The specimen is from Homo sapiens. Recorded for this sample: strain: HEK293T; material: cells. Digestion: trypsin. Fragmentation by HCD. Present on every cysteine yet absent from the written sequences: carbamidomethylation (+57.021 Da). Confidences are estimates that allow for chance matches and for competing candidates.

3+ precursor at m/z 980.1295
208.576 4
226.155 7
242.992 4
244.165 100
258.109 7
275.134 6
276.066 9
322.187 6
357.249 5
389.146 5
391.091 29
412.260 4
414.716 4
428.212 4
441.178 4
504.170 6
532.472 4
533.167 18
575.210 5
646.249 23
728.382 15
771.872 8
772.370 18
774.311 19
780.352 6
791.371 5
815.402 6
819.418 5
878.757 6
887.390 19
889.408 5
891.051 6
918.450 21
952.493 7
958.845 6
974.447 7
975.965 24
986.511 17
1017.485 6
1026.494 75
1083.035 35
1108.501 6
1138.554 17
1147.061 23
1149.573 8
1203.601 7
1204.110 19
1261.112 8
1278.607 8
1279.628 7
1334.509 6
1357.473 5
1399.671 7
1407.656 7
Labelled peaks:
244.165 y2 +PK
357.249 y3 +I
986.511 y9
1149.573 y10 +Y
1278.607 y11 +E
1407.656 y12 +E
918.450 y16++
975.965 y17++ +N(+0.98)
1026.494 y18++ +T
1083.035 y19++ +I
1147.061 y20++ +Q
1203.601 y21++ +L
1261.112 y22++ +D
258.109 b3 +AAD
533.167 b5 +CD
646.249 b6 +L
774.311 b7 +Q
887.390 b8 +I
226.155 y2-H2O
1017.485 y18-H2O++
1138.554 y20-NH3++
974.447 precursor-NH3+++
276.066 int. DC
389.146 int. CDL
391.091 int. DCD
1204.110 y21++ isotope
What it could be:
1. AADCDLQITN(+0.98)AQTKEEYTDDNALIPK (highly likely)
2. AADCDLQITNAQ(+0.98)TKEEYTDDNALIPK (less likely)
The peaks do not settle the modification site.
PTMs: deamidation on N10; Formula: C123H196N32O49S; Bond coverage: 14 of 25; From protein: E3 ubiquitin-protein ligase RBBP6 (RBBP6, Q7Z6E9); Location: 41-66; Organism: Homo sapiens; Precursor neutral mass: 2937.367 Da; Order not fixed by the main ion series: A1-D3, A11-K14, T18-L23, P25-K26